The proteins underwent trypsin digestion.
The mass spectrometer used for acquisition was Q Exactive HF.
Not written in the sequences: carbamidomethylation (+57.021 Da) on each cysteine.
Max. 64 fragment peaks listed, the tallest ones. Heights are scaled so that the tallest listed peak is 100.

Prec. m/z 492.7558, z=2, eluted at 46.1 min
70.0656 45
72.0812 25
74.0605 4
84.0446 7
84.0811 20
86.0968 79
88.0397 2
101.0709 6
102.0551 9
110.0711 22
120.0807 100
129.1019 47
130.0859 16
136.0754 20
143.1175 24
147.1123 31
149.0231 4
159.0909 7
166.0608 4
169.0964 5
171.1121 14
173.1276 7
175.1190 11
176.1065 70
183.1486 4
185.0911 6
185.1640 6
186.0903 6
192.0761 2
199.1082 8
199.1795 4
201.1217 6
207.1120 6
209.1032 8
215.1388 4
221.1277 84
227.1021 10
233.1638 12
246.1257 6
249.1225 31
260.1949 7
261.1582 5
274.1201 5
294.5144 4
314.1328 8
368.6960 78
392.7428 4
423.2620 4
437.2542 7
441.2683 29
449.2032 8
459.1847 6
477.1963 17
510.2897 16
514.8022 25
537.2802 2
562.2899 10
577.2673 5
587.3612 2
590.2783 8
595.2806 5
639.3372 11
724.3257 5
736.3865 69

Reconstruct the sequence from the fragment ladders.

The neutral mass calculated from the precursor m/z 492.7558 and charge 2+ is 983.497 Da.

y ions read from the C-terminal end; the starting point is water plus a proton (19.018):
y1 147.1123: +128.0945 = K
y2 260.1949: +113.0826 = L/I
y3 423.2620: +163.0671 = Y
y4 510.2897: +87.0277 = S
y5 639.3372: +129.0475 = E
y6 736.3865: +97.0493 = P
From the last y ion up to MH+: 248.12 = a gap consistent with F + T

That gives <gap 248.12>PESYLK; these steps do not settle the rest. L is written for L/I.

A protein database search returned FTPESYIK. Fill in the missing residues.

The gap of 248.12 is FT, calculated 248.116.
The peptide's calculated mass is 983.496 Da.

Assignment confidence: confident
Peak assignments: 147.1123 is y1, 260.1949 is y2, 423.2620 is y3, 510.2897 is y4, 639.3372 is y5, 736.3865 is y6, 368.6960 is y6(2+), 249.1225 is b2, 129.1019 is y1-H2O, 130.0859 is y1-NH3, 221.1277 is a2, 171.1121 is internal TP-CO, 199.1082 is internal TP, 227.1021 is internal PE, 314.1328 is internal PES, 477.1963 is internal PESY, 590.2783 is internal PESYI, 70.0656 is imm. P, 74.0605 is imm. T, 84.0446 is imm. E-H2O, 84.0811 is imm. K-NH3, 86.0968 is imm. L/I, 102.0551 is imm. E, 120.0807 is imm. F, 136.0754 is imm. Y